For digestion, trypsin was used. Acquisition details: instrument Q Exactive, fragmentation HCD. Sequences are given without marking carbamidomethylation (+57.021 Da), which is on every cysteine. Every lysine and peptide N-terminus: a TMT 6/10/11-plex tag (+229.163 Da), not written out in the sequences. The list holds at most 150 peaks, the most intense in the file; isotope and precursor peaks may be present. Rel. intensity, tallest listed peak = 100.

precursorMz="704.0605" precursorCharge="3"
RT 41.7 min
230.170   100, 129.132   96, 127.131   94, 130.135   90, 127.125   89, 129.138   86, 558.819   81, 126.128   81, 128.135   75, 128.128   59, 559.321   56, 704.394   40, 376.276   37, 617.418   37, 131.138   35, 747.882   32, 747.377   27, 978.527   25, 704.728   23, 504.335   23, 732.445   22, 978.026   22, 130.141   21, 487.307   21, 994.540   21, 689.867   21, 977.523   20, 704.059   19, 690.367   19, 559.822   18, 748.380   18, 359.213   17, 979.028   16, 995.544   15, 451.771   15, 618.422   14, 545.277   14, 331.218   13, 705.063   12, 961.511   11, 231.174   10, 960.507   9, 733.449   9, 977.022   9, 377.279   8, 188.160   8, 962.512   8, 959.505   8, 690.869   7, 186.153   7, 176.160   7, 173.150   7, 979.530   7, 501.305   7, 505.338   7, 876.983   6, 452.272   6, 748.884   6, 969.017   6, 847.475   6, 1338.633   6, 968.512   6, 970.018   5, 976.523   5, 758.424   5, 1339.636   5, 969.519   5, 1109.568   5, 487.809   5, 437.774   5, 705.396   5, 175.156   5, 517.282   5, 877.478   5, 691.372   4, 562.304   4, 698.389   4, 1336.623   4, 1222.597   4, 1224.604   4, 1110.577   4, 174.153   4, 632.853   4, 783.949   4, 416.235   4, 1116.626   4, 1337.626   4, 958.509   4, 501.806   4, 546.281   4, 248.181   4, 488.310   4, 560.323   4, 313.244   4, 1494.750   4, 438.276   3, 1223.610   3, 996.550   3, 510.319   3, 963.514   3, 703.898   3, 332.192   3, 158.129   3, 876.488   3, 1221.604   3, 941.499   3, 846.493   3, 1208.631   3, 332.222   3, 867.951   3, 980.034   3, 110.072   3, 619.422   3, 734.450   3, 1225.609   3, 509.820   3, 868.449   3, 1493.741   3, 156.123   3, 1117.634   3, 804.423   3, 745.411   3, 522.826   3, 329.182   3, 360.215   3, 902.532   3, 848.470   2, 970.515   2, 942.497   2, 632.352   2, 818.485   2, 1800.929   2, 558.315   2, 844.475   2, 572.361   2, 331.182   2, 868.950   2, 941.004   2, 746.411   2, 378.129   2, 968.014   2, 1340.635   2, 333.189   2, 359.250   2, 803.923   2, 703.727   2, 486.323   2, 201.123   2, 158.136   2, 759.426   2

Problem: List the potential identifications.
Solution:
  EGEKVDFDDIQK, 99%

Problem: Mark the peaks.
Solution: 376.276 [y1], 504.335 [y2], 617.418 [y3], 732.445 [y4], 847.475 [y5], 994.540 [y6], 1109.568 [y7], 1208.631 [y8], 876.488 [y11 2+], 359.213 [b1], 416.235 [b2], 545.277 [b3], 902.532 [b4], 451.771 [b4 2+], 501.305 [b5 2+], 1116.626 [b6], 558.819 [b6 2+], 632.352 [b7 2+], 689.867 [b8 2+], 1493.741 [b9], 747.377 [b9 2+], 803.923 [b10 2+], 867.951 [b11 2+], 359.250 [y1-NH3], 486.323 [y2-H2O], 487.307 [y2-NH3], 976.523 [y6-H2O], 977.523 [y6-NH3], 331.218 [a1], 517.282 [a3], 698.389 [parent-NH3 3+], 704.059 [parent 3+], 378.129 [DFD internal], 572.361 [KVD internal], 230.170 [whole tag], 126.128 [tag reporter], 127.125 [tag reporter], 127.131 [tag reporter], 128.128 [tag reporter], 128.135 [tag reporter], 129.132 [tag reporter], 129.138 [tag reporter], 130.135 [tag reporter], 130.141 [tag reporter], 131.138 [tag reporter], 231.174 [whole tag isotope], 332.222 [a1 isotope], 360.215 [b1 isotope], 377.279 [y1 isotope], 452.272 [b4 2+ isotope], 488.310 [y2-NH3 isotope], 501.806 [b5 2+ isotope], 505.338 [y2 isotope], 546.281 [b3 isotope], 559.321 [b6 2+ isotope], 559.822 [b6 2+ 2nd isotope], 560.323 [b6 2+ 3rd isotope], 618.422 [y3 isotope], 619.422 [y3 2nd isotope], 690.367 [b8 2+ isotope], 690.869 [b8 2+ 2nd isotope], 691.372 [b8 2+ 3rd isotope], 704.394 [parent 3+ isotope], 704.728 [parent 3+ 2nd isotope], 705.063 [parent 3+ 3rd isotope], 733.449 [y4 isotope], 734.450 [y4 2nd isotope], 747.882 [b9 2+ isotope], 748.380 [b9 2+ 2nd isotope], 748.884 [b9 2+ 3rd isotope], 804.423 [b10 2+ isotope], 868.449 [b11 2+ isotope], 868.950 [b11 2+ 2nd isotope], 876.983 [y11 2+ isotope], 877.478 [y11 2+ 2nd isotope], 995.544 [y6 isotope], 996.550 [y6 2nd isotope], 1110.577 [y7 isotope], 1117.634 [b6 isotope], 1494.750 [b9 isotope]

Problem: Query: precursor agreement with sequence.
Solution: The calculated m/z equals 704.0594; accordingly, the error equals +1.6 ppm.

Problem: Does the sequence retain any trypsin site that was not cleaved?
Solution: Yes; the enzyme missed 1, after K4.

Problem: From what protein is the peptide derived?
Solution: Troponin T, fast skeletal muscle (Tnnt3, Q9QZ47), residues 64 to 75.